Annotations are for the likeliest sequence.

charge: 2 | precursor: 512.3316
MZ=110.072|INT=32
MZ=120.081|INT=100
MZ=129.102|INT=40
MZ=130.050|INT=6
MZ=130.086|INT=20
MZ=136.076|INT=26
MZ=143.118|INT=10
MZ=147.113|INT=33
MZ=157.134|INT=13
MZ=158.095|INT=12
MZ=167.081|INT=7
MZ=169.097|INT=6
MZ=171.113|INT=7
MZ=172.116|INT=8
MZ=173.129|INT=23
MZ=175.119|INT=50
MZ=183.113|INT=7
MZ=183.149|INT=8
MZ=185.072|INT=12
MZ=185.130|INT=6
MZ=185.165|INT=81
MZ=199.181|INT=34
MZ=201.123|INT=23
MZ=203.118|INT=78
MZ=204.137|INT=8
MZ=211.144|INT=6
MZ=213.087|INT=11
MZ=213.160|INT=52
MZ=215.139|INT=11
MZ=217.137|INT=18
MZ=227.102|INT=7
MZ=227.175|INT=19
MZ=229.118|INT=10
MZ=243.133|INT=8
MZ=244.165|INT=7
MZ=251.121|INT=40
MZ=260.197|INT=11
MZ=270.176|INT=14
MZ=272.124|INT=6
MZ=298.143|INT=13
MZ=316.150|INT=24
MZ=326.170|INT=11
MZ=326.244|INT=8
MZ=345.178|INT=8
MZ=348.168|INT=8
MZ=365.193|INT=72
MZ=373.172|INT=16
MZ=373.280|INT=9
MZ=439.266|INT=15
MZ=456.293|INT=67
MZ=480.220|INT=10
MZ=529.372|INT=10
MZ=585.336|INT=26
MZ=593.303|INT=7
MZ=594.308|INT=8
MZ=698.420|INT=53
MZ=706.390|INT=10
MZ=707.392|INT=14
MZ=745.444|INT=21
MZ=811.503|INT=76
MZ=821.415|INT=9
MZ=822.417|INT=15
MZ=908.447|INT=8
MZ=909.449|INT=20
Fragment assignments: 175.119 y1; 456.293 y4; 585.336 y5; 698.420 y6; 811.503 y7; 213.160 b2; 326.244 b3; 158.095 y1-NH3; 439.266 y4-NH3; 185.165 a2
Match: VIILEPALR
Confidence: near certain, 99%
Formula: C48H86N12O12
Explained intensity: 31%
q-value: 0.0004
Precursor neutral mass: 1022.649 Da
Order not fixed by the main ion series: V1-I2, P6-L8

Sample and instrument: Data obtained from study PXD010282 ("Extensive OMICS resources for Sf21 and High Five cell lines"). The study covers Spodoptera frugiperda and Trichoplusia ni. The sample: strain: Sf21; material: cells; extract: tryptic peptides, high pH reversed-phase prefractionated; method: MaxQuant Andromeda peak list, HCD FTMS. Enzyme: trypsin. Fragment m/z values are singly charged equivalents where a charge could be assigned, and as recorded otherwise.